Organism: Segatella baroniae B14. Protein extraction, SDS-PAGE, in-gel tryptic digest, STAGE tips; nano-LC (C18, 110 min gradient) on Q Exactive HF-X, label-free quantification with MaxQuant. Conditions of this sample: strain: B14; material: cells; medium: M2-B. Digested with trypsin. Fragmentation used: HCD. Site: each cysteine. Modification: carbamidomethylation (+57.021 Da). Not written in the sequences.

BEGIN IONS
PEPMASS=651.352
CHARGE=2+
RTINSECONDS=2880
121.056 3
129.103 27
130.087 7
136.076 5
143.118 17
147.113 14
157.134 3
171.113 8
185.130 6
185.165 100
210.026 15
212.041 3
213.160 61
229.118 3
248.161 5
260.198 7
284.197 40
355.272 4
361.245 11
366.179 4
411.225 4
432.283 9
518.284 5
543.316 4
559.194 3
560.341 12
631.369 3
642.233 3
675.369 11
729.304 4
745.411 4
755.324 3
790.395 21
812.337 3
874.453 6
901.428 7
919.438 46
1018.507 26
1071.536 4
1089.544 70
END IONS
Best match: VIAVEDDQATLK
Confidence in the match: secure
Next best: n/a
Mods: none | Molecular formula: C56H96N14O21 | Monoisotopic mass: 1300.6874 Da | Intensity explained: 87% | Bonds covered: 10 of 11 | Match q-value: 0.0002 | Protein match: Uncharacterized protein (PBR_2279, D8DYM1) | Protein's organism: Segatella baroniae | Measured neutral mass: 1300.689 Da | Stretches of unproven order: V1-I2
Peak annotations: 185.165 = a2; 1089.544 = y10; 213.160 = b2; 919.438 = y8; 284.197 = b3; 129.103 = y1-H2O; 1018.507 = y9; 790.395 = y7; 143.118 = AV-CO internal; 147.113 = y1; 560.341 = y5; 361.245 = y3; 675.369 = y6; 432.283 = y4; 171.113 = AV internal; 260.198 = y2; 130.087 = y1-NH3; 901.428 = y8-H2O; 185.130 = IA internal; 543.316 = y5-NH3; 1071.536 = y10-H2O; 229.118 = VE internal; 157.134 = IA-CO internal